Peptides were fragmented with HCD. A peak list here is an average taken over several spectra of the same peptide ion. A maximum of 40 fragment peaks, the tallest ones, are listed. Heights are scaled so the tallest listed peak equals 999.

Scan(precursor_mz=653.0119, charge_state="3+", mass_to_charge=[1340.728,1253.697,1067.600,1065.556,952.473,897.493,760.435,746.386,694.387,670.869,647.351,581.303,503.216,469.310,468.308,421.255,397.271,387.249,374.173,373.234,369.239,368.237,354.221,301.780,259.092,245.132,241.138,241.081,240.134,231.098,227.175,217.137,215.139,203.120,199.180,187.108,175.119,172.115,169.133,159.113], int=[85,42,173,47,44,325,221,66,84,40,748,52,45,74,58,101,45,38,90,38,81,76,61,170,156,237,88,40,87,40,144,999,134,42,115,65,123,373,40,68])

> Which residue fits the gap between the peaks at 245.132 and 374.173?
For a gap of 129.041, the match is glutamate (E), with residue mass 129.043.

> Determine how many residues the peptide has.
16 residues long.

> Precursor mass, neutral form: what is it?
1956.014 Da [(m/z − 1.00728) × 3].

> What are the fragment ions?
175.119 is y1; 421.255 is y3; 647.351 is y5; 760.435 is y6; 897.493 is y7; 245.132 is b2; 374.173 is b3; 503.216 is b4; 217.137 is a2; 159.113 is internal SV-CO; 187.108 is internal SV; 231.098 is internal EE-CO; 241.081 is internal EE-H2O; 259.092 is internal EE

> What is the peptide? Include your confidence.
{"MLEEISSVK(carb)HIPEFVR": "secure"}

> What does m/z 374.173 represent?
Identity of m/z 374.173: b3 - the first 3 residues (MLE), charge 1+.

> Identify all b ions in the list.
b2, b3 and b4.

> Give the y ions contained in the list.
y1, y3, y5, y6 and y7.

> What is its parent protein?
Citrate synthase (gltA, P0ABH7), residues 275 to 290.